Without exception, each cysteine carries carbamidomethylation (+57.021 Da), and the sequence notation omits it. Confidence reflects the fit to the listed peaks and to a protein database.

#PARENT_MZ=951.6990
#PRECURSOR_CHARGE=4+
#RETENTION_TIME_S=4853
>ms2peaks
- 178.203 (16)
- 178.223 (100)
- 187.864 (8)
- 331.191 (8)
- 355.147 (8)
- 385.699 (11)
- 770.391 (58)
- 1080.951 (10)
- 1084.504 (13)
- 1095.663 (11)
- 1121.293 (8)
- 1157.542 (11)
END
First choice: MHSPQTSAMLFTVDNEAGK(gg)ITCLCQVPQNAANR
How sure: 60%
Runners-up: none
Neutral mass: 3802.767 Da
Peak annotations: 770.391 [y7]; 1084.504 [b10]; 385.699 [y7(2+)]; 1157.542 [y10]

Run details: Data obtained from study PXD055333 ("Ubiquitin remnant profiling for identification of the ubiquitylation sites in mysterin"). The biological source of the sample is Homo sapiens. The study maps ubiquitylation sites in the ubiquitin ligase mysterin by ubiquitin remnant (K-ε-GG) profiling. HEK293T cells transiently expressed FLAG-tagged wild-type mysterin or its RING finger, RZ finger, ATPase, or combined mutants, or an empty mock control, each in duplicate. The sample: strain: HEK293T; material: cells; extract: K-ε-GG ubiquitin remnant peptide enrichment. The proteins underwent trypsin digestion. The instrument in this experiment was Orbitrap Fusion Lumos; ions were fragmented by HCD.